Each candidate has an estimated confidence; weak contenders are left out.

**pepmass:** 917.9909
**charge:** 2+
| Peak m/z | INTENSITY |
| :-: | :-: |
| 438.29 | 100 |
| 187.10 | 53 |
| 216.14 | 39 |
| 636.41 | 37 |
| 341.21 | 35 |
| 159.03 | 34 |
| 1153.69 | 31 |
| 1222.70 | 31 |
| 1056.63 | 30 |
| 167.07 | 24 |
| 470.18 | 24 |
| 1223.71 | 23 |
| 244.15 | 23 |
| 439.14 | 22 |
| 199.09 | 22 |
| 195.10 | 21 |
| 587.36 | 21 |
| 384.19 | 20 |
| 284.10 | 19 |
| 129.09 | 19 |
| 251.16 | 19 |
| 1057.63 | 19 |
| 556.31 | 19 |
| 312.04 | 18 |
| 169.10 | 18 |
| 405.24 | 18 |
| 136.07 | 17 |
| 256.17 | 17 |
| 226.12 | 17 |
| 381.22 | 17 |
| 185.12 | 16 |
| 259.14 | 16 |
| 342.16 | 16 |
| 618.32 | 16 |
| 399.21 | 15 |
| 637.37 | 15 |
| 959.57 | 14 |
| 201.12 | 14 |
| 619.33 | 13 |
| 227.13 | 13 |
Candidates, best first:
  SVSQLPS(ph)PPLLPTPPPK - 85%
  SVS(ph)QLPSPPLLPTPPPK - 10%
Localization is not certain.
Share of listed intensity explained: 54% | Backbone bonds with an ion: 7 of 16 | Source protein: Phosphatase and actin regulator 3 (Phactr3, Q8BYK5)
Identified fragments under the best match:
ion	m/z
y(1)-H2O	129.09
a(2)	159.03
b(2)-H2O	169.10
b(2)	187.10
y(2)-H2O	226.12
y(2)	244.15
b(3)-H2O	256.17
y(3)	341.21
b(4)-H2O	384.19
y(4)	438.29
y(4)+i	439.14
y(6)-H2O	618.32
y(6)	636.41
y(6)+i	637.37
y(9)	959.57
y(10)	1056.63
y(10)+i	1057.63
y(12)-H3PO4	1222.70

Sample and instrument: Species: Mus musculus. Run on Orbitrap Fusion Lumos. MS2 resolution: low (0.5 m/z tolerance).